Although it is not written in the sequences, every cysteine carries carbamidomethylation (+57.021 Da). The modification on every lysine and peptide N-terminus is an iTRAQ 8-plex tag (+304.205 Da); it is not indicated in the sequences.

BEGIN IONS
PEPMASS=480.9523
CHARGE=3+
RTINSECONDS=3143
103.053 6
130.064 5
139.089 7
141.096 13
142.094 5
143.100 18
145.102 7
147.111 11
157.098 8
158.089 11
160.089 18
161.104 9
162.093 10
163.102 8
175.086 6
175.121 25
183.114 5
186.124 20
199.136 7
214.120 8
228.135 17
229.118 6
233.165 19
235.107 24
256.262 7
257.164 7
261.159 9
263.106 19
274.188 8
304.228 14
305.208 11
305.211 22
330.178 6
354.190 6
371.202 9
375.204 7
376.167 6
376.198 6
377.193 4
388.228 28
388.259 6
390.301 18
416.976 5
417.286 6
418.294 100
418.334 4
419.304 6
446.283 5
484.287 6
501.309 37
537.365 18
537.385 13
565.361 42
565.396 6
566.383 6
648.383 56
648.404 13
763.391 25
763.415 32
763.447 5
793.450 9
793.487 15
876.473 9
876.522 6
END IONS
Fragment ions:
- y1 +R, 175.121
- y2 +V, 274.188
- y3 +N, 388.228
- y4 +L, 501.309
- y5 +F, 648.383
- y6 +D, 763.415
- b1 +L, 418.294
- b2 +F, 565.361
- b4 +LD, 793.487
- y1-NH3, 158.089
- y2-NH3, 257.164
- y3-NH3, 371.202
- y4-NH3, 484.287
- a1, 390.301
- a2, 537.365
- int. NV-CO, 186.124
- int. NV, 214.120
- int. LN, 228.135
- int. LD, 229.118
- int. FL-CO, 233.165
- int. FL, 261.159
- int. FLN, 375.204
- cleaved tag, 305.211
Leading candidate: LFLDFLNVR
Certainty: 0.99
PTMs: only the fixed ones; Calculated monoisotopic mass: 1439.8443 Da; Mass error: -6.4 ppm; Matched intensity: 58%; Bonds covered: 8 of 8; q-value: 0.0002; Neutral mass: 1439.835 Da; Order taken from the database: none

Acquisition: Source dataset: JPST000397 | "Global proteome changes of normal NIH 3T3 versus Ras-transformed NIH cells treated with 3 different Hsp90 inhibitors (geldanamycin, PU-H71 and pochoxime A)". The sample comes from Mus musculus. Sample conditions: material: cultured fibroblast cells; time: 24 h treatment; medium: DMEM with 10% fetal bovine serum; mixed in run: normal NIH-3T3 and Ras-transformed NIH-3T3 cells treated with vehicle (DMSO), geldanamycin, PU-H71 or pochoxime A. The protein sample was treated with trypsin for digestion. Measurements were performed with TripleTOF 5600 as the instrument.